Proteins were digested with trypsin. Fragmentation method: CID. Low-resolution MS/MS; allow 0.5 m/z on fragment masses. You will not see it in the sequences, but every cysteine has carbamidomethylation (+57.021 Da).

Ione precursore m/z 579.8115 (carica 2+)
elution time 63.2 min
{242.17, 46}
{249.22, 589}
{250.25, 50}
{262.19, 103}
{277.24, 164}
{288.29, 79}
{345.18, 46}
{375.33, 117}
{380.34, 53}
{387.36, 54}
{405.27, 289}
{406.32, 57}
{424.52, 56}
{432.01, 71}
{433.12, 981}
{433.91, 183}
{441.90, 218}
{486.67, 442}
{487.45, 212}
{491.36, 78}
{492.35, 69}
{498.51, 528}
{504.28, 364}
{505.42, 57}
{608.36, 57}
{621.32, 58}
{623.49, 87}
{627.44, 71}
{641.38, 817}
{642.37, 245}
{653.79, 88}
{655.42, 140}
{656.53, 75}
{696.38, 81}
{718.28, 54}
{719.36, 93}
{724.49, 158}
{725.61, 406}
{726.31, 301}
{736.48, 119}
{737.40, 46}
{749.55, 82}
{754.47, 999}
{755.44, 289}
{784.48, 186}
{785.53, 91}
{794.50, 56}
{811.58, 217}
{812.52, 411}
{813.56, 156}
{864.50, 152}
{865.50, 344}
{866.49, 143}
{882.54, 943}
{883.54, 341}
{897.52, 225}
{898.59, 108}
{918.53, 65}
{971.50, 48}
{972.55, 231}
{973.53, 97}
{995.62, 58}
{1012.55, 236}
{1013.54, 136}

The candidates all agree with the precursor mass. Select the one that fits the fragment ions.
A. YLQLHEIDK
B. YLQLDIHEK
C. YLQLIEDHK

A

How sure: 99%
Marked peaks: a2 (249.22), y2 (262.19), b2 (277.24), y3 (375.33), b3-H2O (387.36), b3 (405.27), b3 iso1 (406.32), y7++ (441.90), y8++ (498.51), y4 (504.28), y4 iso1 (505.42), a5 (627.44), y5 (641.38), y5 iso1 (642.37), b5 (655.42), b5 iso1 (656.53), y6-H2O (736.48), y6 (754.47), y6 iso1 (755.44), b6 (784.48), b6 iso1 (785.53), y7-H2O (864.50), y7-NH3 (865.50), y7-NH3 iso1 (866.49), y7 (882.54), y7 iso1 (883.54), b7 (897.52), b7 iso1 (898.59), b8 (1012.55), b8 iso1 (1013.54)